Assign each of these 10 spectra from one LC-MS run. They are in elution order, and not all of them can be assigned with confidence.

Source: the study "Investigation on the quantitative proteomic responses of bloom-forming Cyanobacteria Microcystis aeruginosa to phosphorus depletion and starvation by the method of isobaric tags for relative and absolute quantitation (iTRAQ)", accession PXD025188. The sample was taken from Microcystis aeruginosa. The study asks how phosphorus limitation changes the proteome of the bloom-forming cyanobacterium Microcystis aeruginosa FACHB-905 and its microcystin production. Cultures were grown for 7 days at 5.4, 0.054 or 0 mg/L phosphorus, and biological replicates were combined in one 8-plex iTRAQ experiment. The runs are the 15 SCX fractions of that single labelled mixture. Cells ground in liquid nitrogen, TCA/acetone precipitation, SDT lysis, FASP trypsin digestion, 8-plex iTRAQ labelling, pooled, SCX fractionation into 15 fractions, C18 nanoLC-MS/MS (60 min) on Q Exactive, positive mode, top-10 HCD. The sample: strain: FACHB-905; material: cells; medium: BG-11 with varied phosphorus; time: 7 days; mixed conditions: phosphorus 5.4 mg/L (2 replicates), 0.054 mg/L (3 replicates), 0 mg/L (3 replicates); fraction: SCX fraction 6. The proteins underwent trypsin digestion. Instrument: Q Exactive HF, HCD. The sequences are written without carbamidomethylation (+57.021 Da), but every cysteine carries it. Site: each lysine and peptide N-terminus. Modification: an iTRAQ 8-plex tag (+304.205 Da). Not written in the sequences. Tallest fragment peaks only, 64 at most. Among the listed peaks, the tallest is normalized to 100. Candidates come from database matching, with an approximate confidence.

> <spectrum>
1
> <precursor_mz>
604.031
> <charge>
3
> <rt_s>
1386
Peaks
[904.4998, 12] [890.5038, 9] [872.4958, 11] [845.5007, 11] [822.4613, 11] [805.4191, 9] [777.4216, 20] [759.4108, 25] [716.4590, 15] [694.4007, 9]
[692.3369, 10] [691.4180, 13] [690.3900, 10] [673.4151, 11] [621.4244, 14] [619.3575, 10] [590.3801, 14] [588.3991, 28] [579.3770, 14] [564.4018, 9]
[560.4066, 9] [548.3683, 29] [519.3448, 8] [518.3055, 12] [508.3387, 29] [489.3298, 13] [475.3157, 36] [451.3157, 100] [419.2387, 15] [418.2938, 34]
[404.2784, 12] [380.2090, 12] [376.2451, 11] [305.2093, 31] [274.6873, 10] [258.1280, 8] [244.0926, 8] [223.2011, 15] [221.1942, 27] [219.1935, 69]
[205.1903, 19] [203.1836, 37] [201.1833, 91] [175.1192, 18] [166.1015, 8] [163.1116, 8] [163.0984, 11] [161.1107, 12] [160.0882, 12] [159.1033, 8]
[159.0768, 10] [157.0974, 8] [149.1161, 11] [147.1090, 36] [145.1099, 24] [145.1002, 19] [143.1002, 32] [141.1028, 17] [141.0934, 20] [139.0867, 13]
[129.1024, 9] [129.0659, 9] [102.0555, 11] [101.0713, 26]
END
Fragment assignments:
ion	m/z
y1	451.32
y2	564.40
y3	621.42
b1	418.29
b2	475.32
b3	588.40
b4	716.46
b5	845.50
a3	560.41
immonium Q	101.07
immonium E	102.06
cleaved tag	305.21
Matches: {"LGLQETNQGLK selected as M+1": "95%"}
Formula: C65[13C]14H137N21[15N]2O24; Calculated mass: 1808.0617 Da; Observed mass: 1809.071 Da (M+1 peak)

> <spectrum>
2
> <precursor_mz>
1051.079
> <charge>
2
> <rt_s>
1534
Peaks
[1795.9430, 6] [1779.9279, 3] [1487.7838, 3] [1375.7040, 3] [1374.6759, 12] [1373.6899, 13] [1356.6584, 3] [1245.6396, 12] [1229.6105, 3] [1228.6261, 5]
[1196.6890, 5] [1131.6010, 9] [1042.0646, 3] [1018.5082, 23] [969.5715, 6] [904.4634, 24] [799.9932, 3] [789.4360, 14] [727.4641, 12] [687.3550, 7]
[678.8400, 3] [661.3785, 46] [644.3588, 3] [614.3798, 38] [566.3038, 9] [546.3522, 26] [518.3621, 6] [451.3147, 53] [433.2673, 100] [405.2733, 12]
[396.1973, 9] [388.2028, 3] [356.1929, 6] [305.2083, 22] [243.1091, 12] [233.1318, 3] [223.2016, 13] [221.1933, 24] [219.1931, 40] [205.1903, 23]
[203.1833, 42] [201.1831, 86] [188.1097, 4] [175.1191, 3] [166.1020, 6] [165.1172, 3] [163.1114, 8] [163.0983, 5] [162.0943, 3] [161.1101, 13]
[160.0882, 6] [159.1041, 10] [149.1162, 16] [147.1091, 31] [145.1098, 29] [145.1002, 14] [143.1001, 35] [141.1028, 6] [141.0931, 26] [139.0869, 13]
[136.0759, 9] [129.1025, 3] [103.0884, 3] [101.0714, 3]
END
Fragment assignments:
ion	m/z
y1	451.31
y2	614.38
y3	727.46
y5	969.57
y7	1196.69
b1	433.27
b2	546.35
b3	661.38
b4	789.44
b5	904.46
b6	1018.51
b7	1131.60
b8	1245.64
b9	1373.69
b3-NH3	644.36
b9-NH3	1356.66
a1	405.27
a2	518.36
prec-NH3++	1042.06
int(NQ)	243.11
int(LNQ)	356.19
immonium Q	101.07
immonium Y	136.08
Matches: {"QLDQDNLNQIYK selected as M+1": "99%"}
Formula: C78[13C]14H150N24[15N]2O29; Calculated mass: 2099.1472 Da; Observed mass: 2100.143 Da (M+1 peak)

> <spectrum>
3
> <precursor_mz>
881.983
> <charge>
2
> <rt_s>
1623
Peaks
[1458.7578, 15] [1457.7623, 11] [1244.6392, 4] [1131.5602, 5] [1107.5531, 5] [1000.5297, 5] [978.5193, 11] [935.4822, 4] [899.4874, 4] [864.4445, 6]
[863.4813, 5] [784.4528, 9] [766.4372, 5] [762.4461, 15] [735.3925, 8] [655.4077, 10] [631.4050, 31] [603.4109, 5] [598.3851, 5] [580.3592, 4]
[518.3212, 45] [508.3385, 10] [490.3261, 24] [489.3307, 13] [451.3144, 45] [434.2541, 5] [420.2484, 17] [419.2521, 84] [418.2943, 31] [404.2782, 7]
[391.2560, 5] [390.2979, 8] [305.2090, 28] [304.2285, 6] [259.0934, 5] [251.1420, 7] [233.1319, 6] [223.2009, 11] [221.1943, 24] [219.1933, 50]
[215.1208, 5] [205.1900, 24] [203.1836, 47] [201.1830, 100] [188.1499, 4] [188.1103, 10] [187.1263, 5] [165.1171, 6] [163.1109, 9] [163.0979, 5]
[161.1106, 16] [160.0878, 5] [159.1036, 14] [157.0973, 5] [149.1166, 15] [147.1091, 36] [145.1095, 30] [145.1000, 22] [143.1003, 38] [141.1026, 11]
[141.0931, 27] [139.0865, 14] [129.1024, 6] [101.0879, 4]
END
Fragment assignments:
ion	m/z
y1	451.31
y2	598.39
y3	655.41
y4	784.45
y5	899.49
y6	1000.53
y7	1131.56
y8	1244.64
b1	419.25
b2	518.32
b3	631.41
b4	762.45
b5	863.48
b6	978.52
b7	1107.55
y4-H2O	766.44
a1	391.26
a2	490.33
a3	603.41
cleaved tag	305.21
Matches: {"NVLMTDEGFK selected as M+1": "99%"}
Formula: C64[13C]14H128N18[15N]2O23S; Calculated mass: 1760.9592 Da; Observed mass: 1761.951 Da (M+1 peak)

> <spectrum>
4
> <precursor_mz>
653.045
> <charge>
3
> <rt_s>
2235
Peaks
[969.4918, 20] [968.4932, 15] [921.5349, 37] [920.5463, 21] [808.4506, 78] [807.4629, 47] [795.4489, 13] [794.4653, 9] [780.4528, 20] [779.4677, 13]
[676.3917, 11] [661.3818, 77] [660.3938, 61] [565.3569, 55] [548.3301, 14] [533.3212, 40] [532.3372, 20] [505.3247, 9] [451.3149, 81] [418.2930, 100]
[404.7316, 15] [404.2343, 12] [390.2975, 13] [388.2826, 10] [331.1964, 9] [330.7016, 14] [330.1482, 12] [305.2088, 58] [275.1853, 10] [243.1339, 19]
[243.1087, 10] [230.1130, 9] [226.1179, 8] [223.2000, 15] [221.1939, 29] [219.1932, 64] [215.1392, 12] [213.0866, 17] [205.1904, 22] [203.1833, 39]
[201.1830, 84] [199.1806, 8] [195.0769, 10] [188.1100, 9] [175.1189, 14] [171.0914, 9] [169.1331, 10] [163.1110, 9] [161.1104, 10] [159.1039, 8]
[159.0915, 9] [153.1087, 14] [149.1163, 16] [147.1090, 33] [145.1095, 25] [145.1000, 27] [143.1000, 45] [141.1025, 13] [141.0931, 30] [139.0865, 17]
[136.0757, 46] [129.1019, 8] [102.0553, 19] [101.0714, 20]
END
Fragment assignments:
ion	m/z
y1	451.31
y2	565.36
y4	795.45
b1	418.29
b2	532.34
b3	660.39
b4	807.46
b5	920.55
y2-NH3	548.33
y3-H2O	676.39
a1	390.30
a4	779.47
immonium Q	101.07
immonium E	102.06
cleaved tag	305.21
Matches: {"INQFILETQ[+0.9840]NK": "40%", "INQFILETQNK selected as M+1": "30%", "IN[+0.9840]QFILETQNK": "20%", "INQ[+0.9840]FILETQNK": "5%"}
Observed mass: 1956.113 Da

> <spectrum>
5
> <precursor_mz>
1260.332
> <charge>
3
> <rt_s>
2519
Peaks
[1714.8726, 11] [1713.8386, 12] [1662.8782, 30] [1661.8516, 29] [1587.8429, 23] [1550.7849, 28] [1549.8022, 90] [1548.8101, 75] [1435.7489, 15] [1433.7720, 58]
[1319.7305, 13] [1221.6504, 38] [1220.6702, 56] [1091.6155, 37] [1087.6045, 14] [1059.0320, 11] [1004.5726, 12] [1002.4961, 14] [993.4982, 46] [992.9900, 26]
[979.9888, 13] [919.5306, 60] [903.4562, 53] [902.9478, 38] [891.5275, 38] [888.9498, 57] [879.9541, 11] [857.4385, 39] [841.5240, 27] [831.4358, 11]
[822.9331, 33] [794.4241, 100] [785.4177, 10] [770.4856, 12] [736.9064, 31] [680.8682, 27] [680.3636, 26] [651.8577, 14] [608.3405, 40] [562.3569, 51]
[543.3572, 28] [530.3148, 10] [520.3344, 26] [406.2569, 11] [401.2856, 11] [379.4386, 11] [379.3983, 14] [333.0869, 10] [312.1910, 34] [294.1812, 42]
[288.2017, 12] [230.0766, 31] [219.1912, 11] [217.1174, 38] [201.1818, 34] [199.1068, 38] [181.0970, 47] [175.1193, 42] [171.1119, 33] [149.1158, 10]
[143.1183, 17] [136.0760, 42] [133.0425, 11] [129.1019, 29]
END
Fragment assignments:
ion	m/z
y1	175.12
y2	288.20
y3	401.29
y5	543.36
y7	770.49
y8	841.52
y9	1004.57
y10	1091.62
y11	1220.67
y12	1319.73
y13	1433.77
y14	1548.81
y15++	831.44
b1	406.26
b2	562.36
b5	919.53
b7	1087.60
b8++	608.34
b9++	651.86
b10++	680.36
b11++	736.91
b12	1587.84
b12++	794.42
b13++	822.93
b14++	902.95
y29-H2O++	1550.78
b12-H2O++	785.42
b16-H2O++	992.99
b16-NH3++	993.50
a5	891.53
int(GL-CO)	143.12
int(GL)	171.11
int(PT-H2O)	181.10
int(PT)	199.11
int(N[+0.9840]N)	230.08
int(PTL-H2O)	294.18
int(PTL)	312.19
int(DGC)	333.09
immonium C(cam)	133.04
immonium Y	136.08
b10++ isotope	680.87
b14++ isotope	903.46
y14 isotope	1549.80
Matches: {"TRPPYPAQSGLDGCPTLIN[+0.9840]NVESYANIAAIIR selected as M+2": "45%", "TRPPYPAQSGLDGCPTLINNVESYANIAAIIR selected as M+3": "40%", "another sequence or form": "15%"}
A deamidated peptide is hard to tell from a heavier isotope of the unmodified one.
Observed mass: 3777.974 Da (M+2 peak)

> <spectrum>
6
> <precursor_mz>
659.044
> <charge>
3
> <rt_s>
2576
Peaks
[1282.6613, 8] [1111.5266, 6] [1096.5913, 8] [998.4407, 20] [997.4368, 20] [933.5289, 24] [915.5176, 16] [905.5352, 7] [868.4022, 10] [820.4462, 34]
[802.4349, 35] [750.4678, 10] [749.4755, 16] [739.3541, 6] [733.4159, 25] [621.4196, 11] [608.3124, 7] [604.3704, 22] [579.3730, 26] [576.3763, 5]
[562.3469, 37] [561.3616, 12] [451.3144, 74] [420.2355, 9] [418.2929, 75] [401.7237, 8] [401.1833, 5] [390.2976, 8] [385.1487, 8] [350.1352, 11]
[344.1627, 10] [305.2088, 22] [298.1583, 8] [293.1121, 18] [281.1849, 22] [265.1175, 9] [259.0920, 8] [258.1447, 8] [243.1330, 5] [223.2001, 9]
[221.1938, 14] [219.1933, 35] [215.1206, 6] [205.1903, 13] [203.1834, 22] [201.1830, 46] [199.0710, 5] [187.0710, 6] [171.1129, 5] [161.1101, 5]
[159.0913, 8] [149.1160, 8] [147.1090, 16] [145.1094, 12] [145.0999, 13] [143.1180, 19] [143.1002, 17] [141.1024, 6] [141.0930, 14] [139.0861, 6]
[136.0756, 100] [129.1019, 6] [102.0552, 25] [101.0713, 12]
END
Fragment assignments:
ion	m/z
y1	451.31
y2	579.37
y4	749.48
b1	418.29
b2	604.37
b3	733.42
b4	820.45
b5	933.53
b6	1096.59
b8	1282.66
y2-H2O	561.36
y2-NH3	562.35
b4-H2O	802.43
b5-H2O	915.52
a1	390.30
a2	576.38
a5	905.54
int(GI-CO)	143.12
int(GI)	171.11
int(EG)	187.07
int(YE-CO)	265.12
int(YE)	293.11
int(YEG)	350.14
immonium Q	101.07
immonium E	102.06
immonium Y	136.08
immonium W	159.09
cleaved tag	305.21
Matches: {"LWESLYEGIQK selected as M+1": "99%"}
Formula: C78[13C]14H144N20[15N]2O25; Calculated mass: 1973.1083 Da; Observed mass: 1974.110 Da (M+1 peak)

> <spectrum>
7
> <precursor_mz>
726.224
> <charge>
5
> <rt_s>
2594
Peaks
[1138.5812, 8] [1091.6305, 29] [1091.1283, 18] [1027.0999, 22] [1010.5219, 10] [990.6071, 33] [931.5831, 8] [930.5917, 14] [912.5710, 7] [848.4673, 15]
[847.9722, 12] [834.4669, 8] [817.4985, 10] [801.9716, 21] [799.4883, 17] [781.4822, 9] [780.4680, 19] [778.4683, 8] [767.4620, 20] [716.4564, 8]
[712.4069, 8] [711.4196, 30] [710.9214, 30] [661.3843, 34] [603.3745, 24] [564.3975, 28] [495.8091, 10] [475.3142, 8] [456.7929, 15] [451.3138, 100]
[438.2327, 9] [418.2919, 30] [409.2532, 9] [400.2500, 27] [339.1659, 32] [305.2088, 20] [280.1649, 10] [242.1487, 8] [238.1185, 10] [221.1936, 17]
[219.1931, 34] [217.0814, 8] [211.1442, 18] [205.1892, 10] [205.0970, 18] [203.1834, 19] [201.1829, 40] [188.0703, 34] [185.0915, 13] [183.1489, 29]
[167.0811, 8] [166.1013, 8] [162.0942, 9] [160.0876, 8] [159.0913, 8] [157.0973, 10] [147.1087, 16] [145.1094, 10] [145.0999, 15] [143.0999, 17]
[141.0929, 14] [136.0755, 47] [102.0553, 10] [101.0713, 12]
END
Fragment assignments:
ion	m/z
y1	451.31
y2	564.40
y4	780.47
y6	990.61
y6++	495.81
b1	418.29
b2	475.31
b3	603.37
b4	716.46
b5	817.50
b6	930.59
b11++	778.47
b16++	1027.10
b17++	1091.13
b5-H2O	799.49
b6-H2O	912.57
immonium Q	101.07
immonium E	102.06
cleaved tag	305.21
b17++ isotope	1091.63
Matches: {"LGQLTLIQIDRPLTADQPSATVPLSELK selected as M+1": "90%"}
Formula: C148[13C]14H277N41[15N]2O49; Calculated mass: 3625.0916 Da; Observed mass: 3626.084 Da (M+1 peak)

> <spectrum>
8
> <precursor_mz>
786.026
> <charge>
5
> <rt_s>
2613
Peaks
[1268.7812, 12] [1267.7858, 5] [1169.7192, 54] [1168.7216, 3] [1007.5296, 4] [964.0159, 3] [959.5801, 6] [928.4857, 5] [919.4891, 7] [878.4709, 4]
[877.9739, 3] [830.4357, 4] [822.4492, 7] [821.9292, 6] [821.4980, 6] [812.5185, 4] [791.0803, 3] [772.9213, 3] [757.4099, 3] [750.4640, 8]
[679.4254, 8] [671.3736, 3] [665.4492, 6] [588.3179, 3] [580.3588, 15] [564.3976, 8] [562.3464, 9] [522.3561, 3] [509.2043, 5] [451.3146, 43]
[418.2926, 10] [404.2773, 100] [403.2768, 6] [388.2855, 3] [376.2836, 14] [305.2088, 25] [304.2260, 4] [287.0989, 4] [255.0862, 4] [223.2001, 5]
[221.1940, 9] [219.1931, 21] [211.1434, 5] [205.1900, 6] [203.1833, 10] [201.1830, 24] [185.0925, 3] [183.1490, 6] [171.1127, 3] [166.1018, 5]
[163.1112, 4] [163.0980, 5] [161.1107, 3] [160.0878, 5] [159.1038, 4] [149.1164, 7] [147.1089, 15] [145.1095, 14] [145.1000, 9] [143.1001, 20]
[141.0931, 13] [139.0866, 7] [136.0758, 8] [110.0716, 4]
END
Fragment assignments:
ion	m/z
y1	451.31
y2	580.36
y3	679.43
y4	750.46
y5	821.50
b13++	772.92
b14++	830.44
y2-H2O	562.35
b15-H2O++	877.97
b16-H2O++	928.49
b17-H2O++	964.02
immonium H	110.07
cleaved tag	305.21
b15-H2O++ isotope	878.47
Matches: {"FAAGTDAIAHTLADLTATGTTTIIGGGDSVAAVEK selected as M+1": "60%", "another sequence or form": "40%"}
Observed mass: 3925.094 Da (M+1 peak)

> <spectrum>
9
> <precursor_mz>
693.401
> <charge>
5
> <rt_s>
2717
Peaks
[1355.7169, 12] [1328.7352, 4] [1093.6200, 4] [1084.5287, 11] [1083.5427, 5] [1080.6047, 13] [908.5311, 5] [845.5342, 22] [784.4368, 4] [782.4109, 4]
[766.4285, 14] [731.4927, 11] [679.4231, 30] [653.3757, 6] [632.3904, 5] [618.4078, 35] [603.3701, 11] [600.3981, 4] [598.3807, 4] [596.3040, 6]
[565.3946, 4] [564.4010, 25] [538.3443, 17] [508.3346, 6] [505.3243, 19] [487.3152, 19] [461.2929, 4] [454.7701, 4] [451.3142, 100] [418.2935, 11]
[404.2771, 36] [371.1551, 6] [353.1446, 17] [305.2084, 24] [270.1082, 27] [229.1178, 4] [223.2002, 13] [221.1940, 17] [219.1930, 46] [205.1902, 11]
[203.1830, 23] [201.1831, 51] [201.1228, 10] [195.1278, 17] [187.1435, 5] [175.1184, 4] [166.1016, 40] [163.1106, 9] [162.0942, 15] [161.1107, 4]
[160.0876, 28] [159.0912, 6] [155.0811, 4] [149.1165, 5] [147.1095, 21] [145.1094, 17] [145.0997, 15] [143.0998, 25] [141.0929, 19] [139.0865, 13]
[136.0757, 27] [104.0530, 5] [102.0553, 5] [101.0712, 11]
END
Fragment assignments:
ion	m/z
y1	451.31
y2	564.40
y3	679.42
b1	404.28
b2	505.32
b3	618.41
b4	731.49
b5	845.53
b17++	1093.62
b2-H2O	487.32
b3-H2O	600.40
int(PGD)	270.11
int(PGDT)	371.16
immonium Q	101.07
immonium Y	136.08
cleaved tag	305.21
Matches: {"VTILNVN[+0.9840]DLAQAVRPIYLPGDTLDLK selected as M+2": "75%", "VTILNVNDLAQ[+0.9840]AVRPIYLPGDTLDLK selected as M+2": "10%", "another sequence or form": "15%"}
Observed mass: 3461.969 Da (M+2 peak)

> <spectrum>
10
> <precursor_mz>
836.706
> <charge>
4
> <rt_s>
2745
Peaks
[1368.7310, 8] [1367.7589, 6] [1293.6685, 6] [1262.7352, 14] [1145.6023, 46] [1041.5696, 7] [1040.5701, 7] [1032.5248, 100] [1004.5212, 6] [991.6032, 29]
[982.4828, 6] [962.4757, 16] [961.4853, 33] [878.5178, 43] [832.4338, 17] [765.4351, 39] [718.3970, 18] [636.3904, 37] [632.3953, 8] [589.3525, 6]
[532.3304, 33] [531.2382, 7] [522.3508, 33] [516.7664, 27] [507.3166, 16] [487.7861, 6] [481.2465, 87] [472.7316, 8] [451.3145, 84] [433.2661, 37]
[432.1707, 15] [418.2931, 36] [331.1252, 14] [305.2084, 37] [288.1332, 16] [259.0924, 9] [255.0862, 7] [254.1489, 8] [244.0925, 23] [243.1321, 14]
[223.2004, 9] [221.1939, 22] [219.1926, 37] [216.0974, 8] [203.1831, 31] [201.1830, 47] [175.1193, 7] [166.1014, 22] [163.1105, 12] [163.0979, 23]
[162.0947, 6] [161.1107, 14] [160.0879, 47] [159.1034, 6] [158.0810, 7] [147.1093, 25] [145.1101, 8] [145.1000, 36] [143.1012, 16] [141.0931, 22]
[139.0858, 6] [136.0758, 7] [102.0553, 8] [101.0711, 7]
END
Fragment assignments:
ion	m/z
y1	451.31
y2	522.35
y3	636.39
y4	765.44
y5	878.52
y6	991.60
y9	1262.74
b1	433.27
b2	532.33
b3	589.35
b4	718.40
b5	832.43
b6	961.49
b7	1032.52
b8	1145.60
y6-NH3++	487.79
a7	1004.52
int(SQ)	216.10
int(LE)	243.13
int(EN)	244.09
int(TSQD)	432.17
immonium Q	101.07
immonium E	102.06
cleaved tag	305.21
Matches: {"QVGENEAIFGTVTSQDVATVILENAK selected as M+2": "98%"}
Formula: C132[13C]14H241N37[15N]2O49; Calculated mass: 3340.7976 Da; Observed mass: 3342.795 Da (M+2 peak)